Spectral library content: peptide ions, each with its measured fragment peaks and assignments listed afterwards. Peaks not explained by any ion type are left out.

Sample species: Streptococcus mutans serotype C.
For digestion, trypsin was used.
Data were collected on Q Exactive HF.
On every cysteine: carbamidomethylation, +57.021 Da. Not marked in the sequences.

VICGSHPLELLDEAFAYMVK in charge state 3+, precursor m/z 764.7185
185.165[10000] a2
213.161[2971] b2
245.077[1169] internal DE
246.182[1606] y2
316.114[778] internal DEA
377.222[1782] y3
382.175[1293] internal FAY
442.148[1830] internal CGSH
540.284[2466] y4
611.318[2227] y5
654.306[1277] b6
758.389[2776] y6
829.424[1768] y7
958.468[1335] y8
993.472[3337] b9
1040.496[1293] y18^2+
1073.491[3752] y9
1106.554[3440] b10
1186.574[1827] y10
1219.640[710] b11
1638.839[2291] y14
ID confidence: confident

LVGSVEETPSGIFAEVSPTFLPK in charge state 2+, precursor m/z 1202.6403
185.165[1093] a2
213.160[1417] b2
226.118[1469] internal VGS-H2O
229.118[690] internal VE
244.129[738] internal VGS
244.165[2502] y2
259.092[805] internal EE
339.202[1936] b4-H2O
342.129[707] internal EET-H2O
346.177[617] internal PTF
357.209[1376] b4
360.139[437] internal EET
373.172[436] internal GSVE
438.270[419] b5-H2O
702.432[3315] y6
789.455[3171] y7
797.405[815] b8-H2O
815.416[439] b8
1017.552[1057] y9
1088.599[1442] y10
1235.668[3054] y11
1492.777[703] y14
1589.855[10000] y15
1690.903[2269] y16
1819.929[804] y17
1948.959[817] y18
1949.967[1131] y18 iso1
ID confidence: confident

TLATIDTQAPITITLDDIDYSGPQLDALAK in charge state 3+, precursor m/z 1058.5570
218.150[2859] y2
226.119[1514] internal PQ
229.118[1274] internal ID
286.177[1858] b3
294.181[2463] internal PIT-H2O
312.191[1641] internal PIT
330.165[1906] internal TID
344.145[2128] internal LDD
369.213[3545] b4-H2O
387.223[1615] b4
402.270[3596] y4
445.191[2600] internal TLDD
454.227[1372] internal PQLD
482.295[2280] b5-H2O
517.298[3000] y5
526.319[1317] internal PITIT
698.371[1365] b7-H2O
826.434[1660] b8-H2O
855.492[5312] y8
897.466[4363] b9-H2O
912.513[10000] y9
915.477[4646] b9
999.544[9150] y10
1162.613[4719] y11
1208.641[1611] b12-H2O
1277.637[8066] y12
1505.735[1313] y14
1620.771[2571] y15
ID confidence: confident

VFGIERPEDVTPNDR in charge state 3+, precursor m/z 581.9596
120.081[7817] immonium F
175.119[2581] y1
219.149[5112] a2
247.144[984] b2
456.258[657] internal GIER
501.239[1699] y4
599.792[732] y10^2+
602.290[612] y5
664.311[854] y11^2+
701.357[1962] y6
720.858[755] y12^2+
749.368[10000] y13^2+
822.904[3340] y14^2+
1042.481[1447] y9
1043.491[1456] y9 iso1
ID confidence: confident